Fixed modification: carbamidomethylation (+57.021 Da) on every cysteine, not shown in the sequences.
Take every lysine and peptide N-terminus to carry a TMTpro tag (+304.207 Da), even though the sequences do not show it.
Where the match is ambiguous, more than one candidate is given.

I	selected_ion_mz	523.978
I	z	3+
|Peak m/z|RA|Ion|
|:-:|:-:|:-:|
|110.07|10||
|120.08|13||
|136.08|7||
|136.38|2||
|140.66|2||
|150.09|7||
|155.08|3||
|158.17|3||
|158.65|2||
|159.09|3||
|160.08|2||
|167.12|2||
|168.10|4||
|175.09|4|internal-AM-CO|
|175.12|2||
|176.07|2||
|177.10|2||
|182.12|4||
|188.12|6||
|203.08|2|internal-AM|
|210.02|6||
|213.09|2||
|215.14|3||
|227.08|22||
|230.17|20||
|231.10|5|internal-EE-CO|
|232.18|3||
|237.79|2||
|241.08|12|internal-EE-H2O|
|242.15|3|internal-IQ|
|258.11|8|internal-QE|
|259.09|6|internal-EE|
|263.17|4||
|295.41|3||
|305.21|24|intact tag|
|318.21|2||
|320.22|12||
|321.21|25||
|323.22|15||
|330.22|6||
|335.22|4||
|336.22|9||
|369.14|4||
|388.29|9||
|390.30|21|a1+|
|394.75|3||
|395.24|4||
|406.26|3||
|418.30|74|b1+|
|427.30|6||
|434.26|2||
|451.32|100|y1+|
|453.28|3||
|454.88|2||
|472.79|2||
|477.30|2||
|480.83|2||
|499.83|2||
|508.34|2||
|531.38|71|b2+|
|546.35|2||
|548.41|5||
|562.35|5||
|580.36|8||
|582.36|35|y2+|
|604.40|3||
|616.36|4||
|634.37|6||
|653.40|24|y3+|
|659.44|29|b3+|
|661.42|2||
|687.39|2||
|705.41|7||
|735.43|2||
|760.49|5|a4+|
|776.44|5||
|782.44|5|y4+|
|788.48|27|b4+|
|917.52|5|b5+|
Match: IIQEEAMK - 99%
Elemental formula: C57[13C]14H122N12[15N]4O20S
Calculated monoisotopic mass: 1568.9093 Da
Intensity explained: 60%
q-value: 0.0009
Precursor neutral mass: 1568.912 Da

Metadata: Cleavage enzyme: trypsin. Data were collected on Orbitrap Exploris 480. Charge deconvolution was applied to those fragments whose charge was readable.